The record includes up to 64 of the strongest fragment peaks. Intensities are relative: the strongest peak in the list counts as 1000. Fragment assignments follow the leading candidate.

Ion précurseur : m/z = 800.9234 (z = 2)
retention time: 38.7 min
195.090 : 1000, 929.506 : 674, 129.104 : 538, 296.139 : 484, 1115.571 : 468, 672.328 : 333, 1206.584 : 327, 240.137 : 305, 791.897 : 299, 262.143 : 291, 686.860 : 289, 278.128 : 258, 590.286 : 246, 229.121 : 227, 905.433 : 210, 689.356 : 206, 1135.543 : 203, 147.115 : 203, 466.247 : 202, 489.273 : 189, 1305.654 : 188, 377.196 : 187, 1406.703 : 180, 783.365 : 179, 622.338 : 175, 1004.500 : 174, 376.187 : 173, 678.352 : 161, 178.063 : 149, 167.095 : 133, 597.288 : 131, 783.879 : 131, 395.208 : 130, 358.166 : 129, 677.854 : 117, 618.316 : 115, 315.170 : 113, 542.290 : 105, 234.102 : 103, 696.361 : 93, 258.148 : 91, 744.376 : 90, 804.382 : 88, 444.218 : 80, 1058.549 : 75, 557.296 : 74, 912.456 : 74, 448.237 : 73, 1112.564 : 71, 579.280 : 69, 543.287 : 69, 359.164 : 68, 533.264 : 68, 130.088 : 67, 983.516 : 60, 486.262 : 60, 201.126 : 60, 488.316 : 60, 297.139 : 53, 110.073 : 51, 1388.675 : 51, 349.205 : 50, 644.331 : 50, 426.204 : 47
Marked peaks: 129.104 [y1-H2O], 130.088 [y1-NH3], 147.115 [y1], 201.126 [a2], 229.121 [b2], 262.143 [y2], 315.170 [int(EKG)], 358.166 [b3], 359.164 [y3-NH3], 376.187 [y3], 444.218 [int(EKGE)], 486.262 [b4], 489.273 [y4], 543.287 [b5], 618.316 [y5], 622.338 [y11(2+)], 644.331 [a6], 672.328 [b6], 677.854 [y12-H2O(2+)], 678.352 [y12-NH3(2+)], 686.860 [y12(2+)], 744.376 [y13(2+)], 929.506 [y8], 983.516 [b9], 1058.549 [y9], 1112.564 [b10], 1115.571 [y10]
Candidate sequences:
1. LDEKGEPTLELNDK | 90%
Modifications: none | Monoisotopic mass: 1599.7992 Da | Error: +20.6 ppm | Intensity explained: 43% | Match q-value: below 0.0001 | Source protein: Glutamine synthetase (glnA, A0AAW8RGU0) | Residues: 140-153 | Organism: Carnobacterium divergens | Order not shown by the fragments: P7-L9
Apparently also in the isolation window: GHTVAMVTDVGGVDDK [z=2] - 195.090 [b2], 296.139 [b3], 395.208 [b4], 466.247 [b5], 533.264 [y5], 590.286 [y6], 597.288 [b6], 689.356 [y7], 696.361 [b7], 804.382 [y8], 905.433 [y9], 1004.500 [y10], 1135.543 [y11], 1206.584 [y12], 1305.654 [y13], 1406.703 [y14]

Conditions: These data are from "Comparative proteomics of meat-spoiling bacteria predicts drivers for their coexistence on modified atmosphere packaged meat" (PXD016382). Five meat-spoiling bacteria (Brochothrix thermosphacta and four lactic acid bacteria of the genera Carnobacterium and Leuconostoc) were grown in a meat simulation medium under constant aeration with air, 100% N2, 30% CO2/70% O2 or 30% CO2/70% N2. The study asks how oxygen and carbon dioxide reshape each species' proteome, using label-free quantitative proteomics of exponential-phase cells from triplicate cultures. Sample details: material: bacterial cells; medium: meat simulation medium; time: exponential growth phase. Peptides were produced with trypsin as the protease. The instrument in this experiment was Q Exactive HF-X; ions were fragmented by HCD.